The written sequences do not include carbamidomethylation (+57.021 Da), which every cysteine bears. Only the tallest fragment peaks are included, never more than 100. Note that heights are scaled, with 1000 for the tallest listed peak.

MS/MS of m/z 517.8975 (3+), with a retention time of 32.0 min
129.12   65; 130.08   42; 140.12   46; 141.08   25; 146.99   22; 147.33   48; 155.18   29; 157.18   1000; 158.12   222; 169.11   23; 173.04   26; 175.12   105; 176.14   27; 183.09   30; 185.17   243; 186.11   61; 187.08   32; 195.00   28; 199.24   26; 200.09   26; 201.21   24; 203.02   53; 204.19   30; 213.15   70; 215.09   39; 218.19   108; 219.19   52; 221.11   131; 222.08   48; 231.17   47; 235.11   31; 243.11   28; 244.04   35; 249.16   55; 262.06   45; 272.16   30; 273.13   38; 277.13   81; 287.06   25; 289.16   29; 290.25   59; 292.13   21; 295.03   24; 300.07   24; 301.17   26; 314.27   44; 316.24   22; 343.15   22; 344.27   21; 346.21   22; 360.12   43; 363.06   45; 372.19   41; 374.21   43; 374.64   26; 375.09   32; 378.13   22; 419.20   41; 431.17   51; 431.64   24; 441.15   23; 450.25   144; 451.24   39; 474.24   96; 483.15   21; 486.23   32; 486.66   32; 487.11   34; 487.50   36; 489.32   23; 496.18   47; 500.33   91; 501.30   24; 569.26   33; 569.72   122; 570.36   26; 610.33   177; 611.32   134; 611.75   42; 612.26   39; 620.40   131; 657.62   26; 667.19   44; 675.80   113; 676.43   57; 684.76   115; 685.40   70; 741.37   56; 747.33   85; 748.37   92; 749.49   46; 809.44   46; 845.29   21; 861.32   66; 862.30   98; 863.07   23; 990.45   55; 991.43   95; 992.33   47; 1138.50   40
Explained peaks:
ion	m/z
y1	175.12
y4	450.25
y5	610.33
y6	747.33
y7	861.32
y7++	431.17
y8	990.45
y9++	569.72
y11++	684.76
b2	185.17
b3	314.27
a2	157.18
y4 13C	451.24
What it could be:
- AIETFENHCSTSR (confidence 99%)
Mods: only the fixed ones
Calculated monoisotopic mass: 1550.6784 Da
Precursor mass error: -4.9 ppm
Share of listed intensity explained: 36%
Bond coverage: 9 of 12
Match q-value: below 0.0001
Source protein: KIF-binding protein (AB1Y20_009454, A0AB34K467)
Species: Prymnesium parvum
Precursor neutral mass: 1550.671 Da

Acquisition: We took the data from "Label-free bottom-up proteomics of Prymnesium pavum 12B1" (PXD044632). Species: Prymnesium parvum. The sample: strain: 12B1; material: lyophilized cell pellet; extract: tryptic peptides (urea/SDS lysate). Digestion: trypsin. Acquired on Orbitrap Fusion with HCD. The fragment scans are low resolution (about ±0.5 m/z).